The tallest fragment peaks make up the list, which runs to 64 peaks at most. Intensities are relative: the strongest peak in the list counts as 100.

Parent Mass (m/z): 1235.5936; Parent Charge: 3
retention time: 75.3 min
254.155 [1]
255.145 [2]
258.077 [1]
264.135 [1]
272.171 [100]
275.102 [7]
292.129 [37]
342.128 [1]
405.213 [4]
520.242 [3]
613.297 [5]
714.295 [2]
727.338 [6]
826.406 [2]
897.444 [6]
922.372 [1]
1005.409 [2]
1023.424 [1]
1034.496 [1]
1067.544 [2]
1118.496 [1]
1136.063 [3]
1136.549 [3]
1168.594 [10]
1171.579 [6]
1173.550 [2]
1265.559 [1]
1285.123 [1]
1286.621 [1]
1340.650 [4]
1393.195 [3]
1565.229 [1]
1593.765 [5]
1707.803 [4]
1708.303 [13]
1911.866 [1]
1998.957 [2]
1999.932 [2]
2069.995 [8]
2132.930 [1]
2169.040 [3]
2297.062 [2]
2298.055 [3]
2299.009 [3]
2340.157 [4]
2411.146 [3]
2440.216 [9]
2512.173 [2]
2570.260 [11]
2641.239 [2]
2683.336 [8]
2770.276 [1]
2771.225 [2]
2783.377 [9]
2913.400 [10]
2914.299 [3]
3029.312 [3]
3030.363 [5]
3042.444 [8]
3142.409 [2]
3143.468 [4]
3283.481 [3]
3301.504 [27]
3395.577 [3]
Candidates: {"YQIDGSEETIEVATTRPETMLGDTGIAVNPEDPR": "99%"}
Chemical formula: C156H250N42O60S | Cleavages seen: 17 of 33 | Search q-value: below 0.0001 | Protein's organism: Sordaria macrospora | Observed mass: 3703.759 Da
Marked peaks:
254.155 [1] ?
255.145 [2] y2-NH3+
258.077 [1] ?
264.135 [1] a2+
272.171 [100] y2+
275.102 [7] b2-NH3+
292.129 [37] b2+
342.128 [1] int(PED)
405.213 [4] b3+
520.242 [3] b4+
613.297 [5] y5+
714.295 [2] ?
727.338 [6] y6+
826.406 [2] y7+
897.444 [6] y8+
922.372 [1] b8+
1005.409 [2] b9-H2O+
1023.424 [1] b9+
1034.496 [1] y19++
1067.544 [2] y10+
1118.496 [1] b10-H2O+
1136.063 [3] ?
1136.549 [3] ?
1168.594 [10] y11+
1171.579 [6] ?
1173.550 [2] ?
1265.559 [1] b11+
1285.123 [1] y24++
1286.621 [1] ?
1340.650 [4] y13+
1393.195 [3] ?
1565.229 [1] ?
1593.765 [5] ?
1707.803 [4] ?
1708.303 [13] b32-H2O++
1911.866 [1] ?
1998.957 [2] ?
1999.932 [2] ?
2069.995 [8] ?
2132.930 [1] ?
2169.040 [3] y20+
2297.062 [2] ?
2298.055 [3] ?
2299.009 [3] ?
2340.157 [4] ?
2411.146 [3] ?
2440.216 [9] y23+
2512.173 [2] ?
2570.260 [11] ?
2641.239 [2] ?
2683.336 [8] ?
2770.276 [1] ?
2771.225 [2] ?
2783.377 [9] y26+
2913.400 [10] ?
2914.299 [3] ?
3029.312 [3] ?
3030.363 [5] ?
3042.444 [8] ?
3142.409 [2] ?
3143.468 [4] ?
3283.481 [3] y31-NH3+
3301.504 [27] b31-NH3+
3395.577 [3] y32-H2O+

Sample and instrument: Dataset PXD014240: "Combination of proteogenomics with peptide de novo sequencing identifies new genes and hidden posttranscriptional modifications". Source organism: Sordaria macrospora. Sample details: strain: R19027 (wild type); genotype: wild type; genome: PRJNA391581; material: mycelium; time: 7 days; medium: BMM liquid medium; method: trypsin digestion, pH 8. Digestion was done with trypsin.